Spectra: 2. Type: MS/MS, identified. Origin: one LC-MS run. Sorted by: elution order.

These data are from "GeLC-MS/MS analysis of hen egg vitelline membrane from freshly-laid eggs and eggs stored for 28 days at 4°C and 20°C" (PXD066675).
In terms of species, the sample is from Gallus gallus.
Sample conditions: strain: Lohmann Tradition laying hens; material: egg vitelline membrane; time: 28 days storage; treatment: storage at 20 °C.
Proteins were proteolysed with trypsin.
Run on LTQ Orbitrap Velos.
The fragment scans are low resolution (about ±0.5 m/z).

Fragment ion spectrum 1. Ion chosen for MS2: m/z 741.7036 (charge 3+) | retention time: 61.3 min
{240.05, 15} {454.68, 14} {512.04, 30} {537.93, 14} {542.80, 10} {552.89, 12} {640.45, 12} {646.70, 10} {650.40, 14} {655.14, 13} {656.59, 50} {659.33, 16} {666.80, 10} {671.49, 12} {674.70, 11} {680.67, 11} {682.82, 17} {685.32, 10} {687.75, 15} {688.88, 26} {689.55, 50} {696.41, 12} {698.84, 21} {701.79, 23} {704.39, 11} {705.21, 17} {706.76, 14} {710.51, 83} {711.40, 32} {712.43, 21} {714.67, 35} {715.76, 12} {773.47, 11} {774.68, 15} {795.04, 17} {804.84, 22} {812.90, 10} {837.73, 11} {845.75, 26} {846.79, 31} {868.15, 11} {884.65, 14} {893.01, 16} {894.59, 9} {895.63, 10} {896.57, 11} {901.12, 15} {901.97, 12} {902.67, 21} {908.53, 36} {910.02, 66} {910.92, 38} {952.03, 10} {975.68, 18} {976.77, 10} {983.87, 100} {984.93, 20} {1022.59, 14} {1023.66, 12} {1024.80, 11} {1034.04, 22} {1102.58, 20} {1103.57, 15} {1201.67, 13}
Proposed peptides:
- GTVFETC(cam)HAVVNPTPFYKR (99%)
Theoretical neutral mass: 2222.0943 Da; Explained intensity: 39%
Labelled peaks: 512.04 y8 2+, 542.80 b10-H2O 2+, 646.70 y11 2+, 710.51 y5, 711.40 y5 isotope, 714.67 y12 2+, 795.04 y13 2+, 845.75 y14 2+, 908.53 y7, 910.02 y15 2+, 983.87 y16 2+, 1022.59 y8, 1023.66 y8 isotope, 1102.58 b10, 1103.57 b10 isotope, 1201.67 b11

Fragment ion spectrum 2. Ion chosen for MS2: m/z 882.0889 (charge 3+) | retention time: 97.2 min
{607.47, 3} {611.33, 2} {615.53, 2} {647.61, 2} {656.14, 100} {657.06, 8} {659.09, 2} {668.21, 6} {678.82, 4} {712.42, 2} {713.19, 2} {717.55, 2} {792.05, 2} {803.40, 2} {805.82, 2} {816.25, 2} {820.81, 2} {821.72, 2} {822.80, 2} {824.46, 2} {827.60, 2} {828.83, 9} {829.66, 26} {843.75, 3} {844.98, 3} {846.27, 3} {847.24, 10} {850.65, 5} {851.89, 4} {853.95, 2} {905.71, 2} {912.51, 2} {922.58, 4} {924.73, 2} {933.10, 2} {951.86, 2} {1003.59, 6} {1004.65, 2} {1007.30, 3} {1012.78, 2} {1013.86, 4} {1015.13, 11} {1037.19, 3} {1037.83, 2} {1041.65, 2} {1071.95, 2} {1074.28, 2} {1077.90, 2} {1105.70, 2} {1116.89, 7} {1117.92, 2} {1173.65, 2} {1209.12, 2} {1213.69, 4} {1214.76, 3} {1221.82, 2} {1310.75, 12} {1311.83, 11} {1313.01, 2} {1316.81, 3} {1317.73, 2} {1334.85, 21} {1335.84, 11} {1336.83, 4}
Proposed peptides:
- EGLIC(cam)YNKDQLPPIC(cam)YNYEVR (90%)
Theoretical neutral mass: 2643.2461 Da; Explained intensity: 52%
Labelled peaks: 607.47 y9 2+, 656.14 y10 2+, 668.21 b11 2+, 850.65 b7, 1003.59 y7, 1004.65 y7 isotope, 1213.69 y9, 1214.76 y9 isotope, 1310.75 y10, 1311.83 y10 isotope, 1316.81 b11-H2O, 1334.85 b11, 1335.84 b11 isotope